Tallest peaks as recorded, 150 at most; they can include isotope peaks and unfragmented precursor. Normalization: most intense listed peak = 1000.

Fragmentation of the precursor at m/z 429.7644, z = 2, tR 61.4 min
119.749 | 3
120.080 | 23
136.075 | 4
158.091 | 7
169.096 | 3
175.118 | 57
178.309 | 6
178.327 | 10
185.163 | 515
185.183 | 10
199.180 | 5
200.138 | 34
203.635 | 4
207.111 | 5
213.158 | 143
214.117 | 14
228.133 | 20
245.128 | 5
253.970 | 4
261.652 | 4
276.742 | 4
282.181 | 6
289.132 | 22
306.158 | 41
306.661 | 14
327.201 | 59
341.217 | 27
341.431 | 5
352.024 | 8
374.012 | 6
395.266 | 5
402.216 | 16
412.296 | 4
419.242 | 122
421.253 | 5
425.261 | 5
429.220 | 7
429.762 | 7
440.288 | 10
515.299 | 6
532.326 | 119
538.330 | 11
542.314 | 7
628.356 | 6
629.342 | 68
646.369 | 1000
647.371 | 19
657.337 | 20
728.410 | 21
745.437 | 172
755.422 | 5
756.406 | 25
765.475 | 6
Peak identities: {"158.091": "y1-NH3", "175.118": "y1", "185.163": "a2", "200.138": "int. NL-CO", "213.158": "b2", "214.117": "int. VN", "228.133": "int. NL", "245.128": "int. LM", "289.132": "y2-NH3", "306.158": "y2", "327.201": "b3", "341.217": "int. NLL", "402.216": "y3-NH3", "419.242": "y3", "421.253": "p-NH3++", "429.762": "p++", "440.288": "b4", "515.299": "y4-NH3", "532.326": "y4", "629.342": "y5-NH3", "646.369": "y5", "647.371": "y5 M+1", "728.410": "y6-NH3", "745.437": "y6"}
Peptide: LVNLLMR
How sure: confident
Mods: none
Molecular formula: C38H71N11O9S
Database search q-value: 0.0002
Neutral mass: 857.514 Da
Order taken from the database: none

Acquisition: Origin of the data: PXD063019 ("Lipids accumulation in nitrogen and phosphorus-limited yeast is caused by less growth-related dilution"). Species listed for the study: Yarrowia lipolytica and Rhodotorula toruloides. The sample: strain: IFO0880; material: cells; method: label-free data-dependent acquisition, Orbitrap Fusion Lumos. The protein sample was treated with trypsin for digestion. How were the ions fragmented? By HCD.